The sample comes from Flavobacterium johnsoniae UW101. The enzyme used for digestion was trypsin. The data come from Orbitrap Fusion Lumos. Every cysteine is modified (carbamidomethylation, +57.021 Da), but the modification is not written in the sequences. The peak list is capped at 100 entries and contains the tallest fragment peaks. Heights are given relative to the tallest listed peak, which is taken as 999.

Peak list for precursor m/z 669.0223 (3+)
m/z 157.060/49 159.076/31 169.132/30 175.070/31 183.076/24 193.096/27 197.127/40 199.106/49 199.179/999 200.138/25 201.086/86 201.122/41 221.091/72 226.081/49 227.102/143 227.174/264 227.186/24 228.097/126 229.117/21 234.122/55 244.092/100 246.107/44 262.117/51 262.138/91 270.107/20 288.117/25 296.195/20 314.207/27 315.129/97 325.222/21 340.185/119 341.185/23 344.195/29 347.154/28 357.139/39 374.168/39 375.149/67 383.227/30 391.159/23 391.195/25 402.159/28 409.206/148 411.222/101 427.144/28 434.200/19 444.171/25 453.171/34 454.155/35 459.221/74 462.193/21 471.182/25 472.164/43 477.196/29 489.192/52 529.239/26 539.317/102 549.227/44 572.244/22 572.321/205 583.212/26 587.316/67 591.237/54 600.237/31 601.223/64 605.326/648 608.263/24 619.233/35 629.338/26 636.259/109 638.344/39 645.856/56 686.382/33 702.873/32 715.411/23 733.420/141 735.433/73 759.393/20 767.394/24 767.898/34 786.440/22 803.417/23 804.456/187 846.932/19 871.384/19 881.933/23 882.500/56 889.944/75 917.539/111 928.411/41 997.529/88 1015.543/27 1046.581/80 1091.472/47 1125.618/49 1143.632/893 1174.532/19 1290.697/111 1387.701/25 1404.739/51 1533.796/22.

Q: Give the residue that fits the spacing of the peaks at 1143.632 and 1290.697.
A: Between the peaks lies a gap of 147.065, matching phenylalanine (F), for which the residue mass is 147.068.

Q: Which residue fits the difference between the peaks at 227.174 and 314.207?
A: gap=87.033; residue=serine (S); residue mass=87.032

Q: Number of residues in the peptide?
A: Number of residues: 18.

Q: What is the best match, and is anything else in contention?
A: LISSAENFPEIAKPVFDK (almost certain, 99%)

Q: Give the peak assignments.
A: 157.06 is internal SS-H2O, 159.08 is internal SA, 169.13 is internal PV-CO, 175.07 is internal SS, 183.08 is internal AE-H2O, 197.13 is internal PV, 199.11 is internal PE-CO, 199.18 is a2, 200.14 is internal AK, 201.09 is internal AE, 201.12 is internal IS, 226.08 is internal EN-H2O, 227.10 is internal PE, 227.17 is b2, 228.10 is internal SSA-H2O, 234.12 is internal NF-CO, 244.09 is internal EN, 246.11 is internal SSA, 262.12 is internal NF, 262.14 is y2, 270.11 is internal SAE-H2O, 288.12 is internal SAE, 296.20 is b3-H2O, 314.21 is b3, 315.13 is internal AEN, 325.22 is internal KPV, 340.19 is internal PEI, 344.20 is internal PVF, 374.17 is internal FPE, 375.15 is internal SSAE, 383.23 is b4-H2O, 391.16 is internal ENF, 391.20 is y3-H2O, 402.16 is internal SAEN, 409.21 is y3, 411.22 is internal PEIA, 459.22 is internal PVFD, 462.19 is internal AENF, 539.32 is internal PEIAK, 572.32 is y10^2, 587.32 is y5-H2O, 605.33 is y5, 645.86 is y11^2, 702.87 is y12^2, 715.41 is y6-H2O, 733.42 is y6, 767.39 is y13^2, 767.90 is y13^2 iso1, 786.44 is y7-H2O, 804.46 is y7, 889.94 is y16^2, 917.54 is y8, 1046.58 is y9, 1125.62 is y10-H2O, 1143.63 is y10, 1290.70 is y11, 1404.74 is y12, 1533.80 is y13

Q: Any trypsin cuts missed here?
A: Zero missed sites.

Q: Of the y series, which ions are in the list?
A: y2, y3, y5, y6, y7, y8, y9, y10, y11, y12, y13 and y16.